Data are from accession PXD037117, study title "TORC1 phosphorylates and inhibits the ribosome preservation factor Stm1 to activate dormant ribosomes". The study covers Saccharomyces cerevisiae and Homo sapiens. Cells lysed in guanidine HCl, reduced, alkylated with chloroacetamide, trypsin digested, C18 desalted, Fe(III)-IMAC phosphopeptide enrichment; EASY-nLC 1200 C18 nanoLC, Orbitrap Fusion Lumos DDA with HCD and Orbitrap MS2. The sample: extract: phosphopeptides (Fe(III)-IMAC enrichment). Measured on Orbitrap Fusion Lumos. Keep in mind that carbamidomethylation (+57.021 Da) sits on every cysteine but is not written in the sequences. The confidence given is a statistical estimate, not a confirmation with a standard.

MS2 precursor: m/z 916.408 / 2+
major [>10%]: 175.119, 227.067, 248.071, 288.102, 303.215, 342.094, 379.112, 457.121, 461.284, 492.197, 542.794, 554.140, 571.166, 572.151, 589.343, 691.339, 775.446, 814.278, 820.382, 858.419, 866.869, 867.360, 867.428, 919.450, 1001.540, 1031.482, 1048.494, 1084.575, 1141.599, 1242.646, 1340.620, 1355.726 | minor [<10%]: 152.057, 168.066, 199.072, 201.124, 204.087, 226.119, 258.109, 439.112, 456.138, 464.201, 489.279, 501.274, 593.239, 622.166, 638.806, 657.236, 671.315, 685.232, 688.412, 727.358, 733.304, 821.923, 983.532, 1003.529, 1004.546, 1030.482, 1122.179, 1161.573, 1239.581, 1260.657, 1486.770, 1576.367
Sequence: SCMLTGT(+79.97)PESVQSAKR - 99%
Modifications: phosphorylation on T7; Bond coverage: 11 of 15; Observed mass: 1830.801 Da; Residues the ladder does not order: S1-C2, G6-T7, P8-E9, S13-A14
Assignments:
1001.540: y9
248.071: b2
303.215: y2
379.112: b3
1141.599: y11-98
1242.646: y12-98
175.119: y1
867.428: parent-98^2
775.446: y7
1084.575: y10-98
492.197: b4
589.343: y5
542.794: y10-98^2
1355.726: y13-98
1340.620: y12
461.284: y4
1239.581: y11
727.358: y13^2
733.304: b7-98
1486.770: y14-98
688.412: y6
593.239: b5
501.274: y9^2
464.201: a4
983.532: y9-18